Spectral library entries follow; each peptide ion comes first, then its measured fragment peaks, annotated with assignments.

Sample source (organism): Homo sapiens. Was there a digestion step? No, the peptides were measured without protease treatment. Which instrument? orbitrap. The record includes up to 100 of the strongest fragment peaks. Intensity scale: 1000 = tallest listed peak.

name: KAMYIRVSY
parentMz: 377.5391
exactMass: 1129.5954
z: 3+
mass: [84.082,84.102,86.097,86.119,91.055,101.108,104.054,112.087,115.088,119.050,120.081,129.103,130.066,132.102,136.076,155.118,157.109,159.078,159.092,159.114,165.055,169.076,182.082,182.129,183.114,187.071,187.087,187.108,193.083,200.140,205.098,215.082,215.120,217.360,243.182,247.144,253.165,254.674,267.115,269.113,285.169,300.513,313.169,314.154,331.160,342.712,349.169,352.870,354.729,361.217,363.242,366.150,373.706,375.134,383.734,391.221,400.228,406.242,413.259,417.756,431.752,433.254,435.761,440.756,444.765,449.757,461.271,464.263,466.756,475.269,476.230,477.223,485.786,494.246,499.782,524.284,564.299,591.361,619.363,635.336,637.367,680.396,706.403,712.416,722.396,750.403,763.432,781.435,783.484,793.441,794.431,799.443,800.429,803.415,814.434,821.436,822.422,899.529,903.506,931.510]
height: [718,17,552,19,21,21,48,36,16,73,84,418,61,17,1000,46,16,18,175,16,204,38,282,23,51,33,144,42,22,20,48,205,21,69,49,39,21,21,16,76,17,21,40,16,358,15,20,38,21,24,51,20,97,166,23,23,21,28,18,74,24,23,48,17,15,18,25,31,20,82,17,15,29,135,15,317,32,22,28,93,114,19,25,28,50,102,297,24,196,77,22,52,29,26,41,90,15,87,30,88]
label: ["immonium K-NH3",null,"immonium L/I",null,null,"a1","immonium M","immonium R-NH3",null,null,null,null,null,null,"immonium Y",null,null,null,null,"int. VS-CO",null,null,"y1","b2-H2O","b2-NH3",null,null,"int. VS",null,"b2",null,null,null,null,null,null,null,null,null,"y2",null,null,"b3-H2O","b3-NH3",null,null,null,null,null,null,null,"int. AMY","b6-NH3++",null,null,null,null,null,null,null,"b7++","int. YIR",null,null,null,null,null,null,"b8-NH3++","b8++","b4-H2O","b4-NH3",null,"b4",null,"y4","int. MYIR",null,"y5-H2O",null,"y5",null,null,null,null,null,"b6",null,null,null,null,null,"y6",null,null,null,null,null,null,"b8-H2O"]
Probability correct: 99%

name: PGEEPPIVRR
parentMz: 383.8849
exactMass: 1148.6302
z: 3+
mass: [86.097,102.056,112.087,120.081,127.087,129.102,136.076,155.082,159.077,159.113,175.119,187.072,217.033,284.124,312.203,316.115,321.513,360.237,413.167,413.262,430.289,510.221,563.366,577.321,581.378,623.400,640.428,720.452,737.474,848.510,866.522,878.474,896.478,977.551,995.562,1017.548,1034.575,1052.586,1149.638]
height: [26,24,20,11,37,13,12,66,25,33,89,67,17,24,17,14,10,11,33,23,13,15,21,27,21,44,167,157,812,77,85,12,19,33,105,12,44,1000,250]
label: ["immonium L/I","immonium E","immonium R-NH3",null,"a2",null,null,"b2","int. GE-CO",null,"y1","int. GE",null,"b3","y5-NH3++","int. GEE",null,null,"b4","y3-NH3","y3","b5","int. PPIVR",null,null,"y5-NH3","y5","y6-NH3","y6","y7-H2O","y7",null,null,"y8-H2O","y8",null,"y9-H2O","y9","prec"]
Probability correct: 99%

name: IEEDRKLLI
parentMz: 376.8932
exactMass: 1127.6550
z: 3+
mass: [84.003,84.045,84.081,86.097,94.066,102.055,120.081,129.102,132.102,146.061,174.056,199.181,215.140,227.176,231.098,241.082,242.192,243.135,245.186,312.679,321.739,355.222,364.230,369.221,420.752,434.772,626.393,640.307,642.354,658.317,725.396,735.385,743.403,753.389,755.437,757.495,771.400,838.478,856.495,866.478,884.482,886.538,902.508,951.563,969.575,997.568,1015.581]
height: [11,13,23,1000,15,29,19,25,76,18,12,28,59,15,18,20,17,21,72,10,17,22,32,11,22,21,25,41,17,52,69,94,68,234,28,65,167,327,206,181,188,102,86,61,91,226,468]
label: [null,"immonium E-H2O","immonium K-NH3","immonium L/I",null,"immonium E",null,null,"y1",null,null,null,"a2","y2-H2O",null,null,null,"b2","y2",null,"y5++",null,null,null,null,"y7-H2O++",null,null,null,null,null,null,"a6","b6-H2O",null,"y6","b6",null,"a7","b7-H2O","b7","y7",null,null,"a8","b8","y8"]
Probability correct: 99%

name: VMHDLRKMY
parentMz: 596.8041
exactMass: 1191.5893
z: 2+
mass: [84.081,86.097,104.053,110.072,129.103,136.076,155.118,182.082,203.122,231.116,253.093,269.107,313.123,350.164,368.176,384.135,418.733,440.743,472.746,483.200,650.375,705.417,710.404,763.403,781.411,799.422,808.410,825.431,880.486,894.445,912.453,930.469,935.527,945.468,962.487,993.518,1011.526,1029.537,1058.489,1093.529,1157.564,1174.576,1192.598]
height: [36,19,36,161,49,24,101,16,127,18,50,35,14,13,52,12,10,13,14,15,45,27,191,37,82,63,11,282,26,19,37,17,47,41,1000,29,74,43,18,285,20,24,352]
label: ["immonium K-NH3","immonium L/I","immonium M","immonium H",null,"immonium Y",null,"y1","a2","b2","int. HD","int. MH","y2","b3-H2O","b3","int. MHD",null,"b7++","y7-H2O++","b4",null,null,"y5",null,null,null,"y6-NH3","y6","b7",null,null,null,null,"y7-NH3","y7","b8-H2O","b8",null,null,"y8",null,null,"prec"]
Probability correct: 99%

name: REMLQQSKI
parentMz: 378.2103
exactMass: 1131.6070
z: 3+
mass: [84.043,84.082,86.097,94.066,101.072,102.056,104.053,104.071,110.072,112.088,120.045,120.081,122.082,129.066,129.103,132.102,136.076,145.098,146.061,148.040,157.109,163.087,166.087,170.092,173.093,174.055,175.088,182.081,198.088,198.125,213.087,216.135,218.881,218.903,231.099,234.146,240.098,243.171,260.197,286.152,309.156,326.182,327.170,329.192,331.969,344.192,347.230,353.159,356.492,366.654,375.167,375.660,386.156,389.198,398.657,407.165,407.660,416.191,417.192,420.190,434.664,437.709,438.199,440.251,442.267,443.174,457.277,458.262,473.237,475.289,493.693,498.688,501.688,502.202,502.281,508.184,525.240,530.276,547.304,568.311,569.294,583.322,585.332,586.321,603.353,630.339,658.336,681.392,765.306,848.397,873.406,912.393,923.336,938.382,940.377,950.373,968.379,1004.374,1014.362,1032.380]
height: [302,276,879,39,297,15,205,31,89,33,33,63,44,58,652,66,50,86,75,28,27,55,38,16,34,115,23,16,59,46,43,189,15,15,44,17,41,15,121,420,14,50,15,110,41,26,113,41,19,17,50,72,22,356,28,115,144,18,1000,21,45,27,39,21,21,102,135,200,31,82,19,44,41,25,356,14,15,539,216,49,82,22,47,287,23,37,95,21,28,205,71,91,61,87,118,145,965,90,202,951]
label: [null,"immonium K-NH3","immonium L/I",null,"immonium Q","immonium E","immonium M",null,null,"immonium R-NH3",null,null,null,null,null,"y1",null,null,null,null,null,null,null,null,null,null,null,null,null,null,null,null,null,null,null,null,null,"y2-NH3","y2","b2",null,"int. QSK-H2O",null,null,null,"int. QSK","y3",null,null,null,null,null,null,"a3",null,null,null,null,"b3",null,null,null,null,null,null,null,"y4-H2O","y4-NH3",null,"y4",null,null,null,null,"a4",null,null,"b4",null,null,null,null,"y5-H2O","y5-NH3","y5","a5","b5",null,null,null,null,null,null,null,null,null,null,null,null,null]
Probability correct: 99%